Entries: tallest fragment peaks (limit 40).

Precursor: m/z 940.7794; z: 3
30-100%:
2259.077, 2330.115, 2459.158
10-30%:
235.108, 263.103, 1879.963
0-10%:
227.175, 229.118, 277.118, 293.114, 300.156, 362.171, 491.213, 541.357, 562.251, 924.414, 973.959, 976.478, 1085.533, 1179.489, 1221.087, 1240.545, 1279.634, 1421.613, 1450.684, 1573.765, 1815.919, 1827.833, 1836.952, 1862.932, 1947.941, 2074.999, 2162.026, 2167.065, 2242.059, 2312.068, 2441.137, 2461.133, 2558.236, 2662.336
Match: DFVEAPSQMLENWC[+57.0215]WEKEPLRR
ID confidence: 0.90
PTMs: carbamidomethylation on C14
Cleavages seen: 8 of 21
Source protein: Peptidase M3A/M3B catalytic domain-containing protein (NEMVEDRAFT_v1g178888, A7RJZ8)
Protein positions: 485-506
Precursor neutral mass: 2819.316 Da
Order not shown by the fragments: D1-F2, Q8-E11, N12-E18, P19-R22
Peaks accounted for:
229.118,internal VE
235.108,a2
263.103,b2
300.156,internal VEA
362.171,b3
491.213,b4
541.357,y4
562.251,b5
1221.087,y19-H2O++
1573.765,y11
2074.999,y15
2162.026,y16
2242.059,y17-NH3
2259.077,y17
2330.115,y18
2441.137,y19-H2O
2459.158,y19
2558.236,y20

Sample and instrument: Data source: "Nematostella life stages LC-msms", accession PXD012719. This one is from Nematostella vectensis. The protease used was trypsin. MS used: Q Exactive. Charge deconvolution was applied to those fragments whose charge was readable.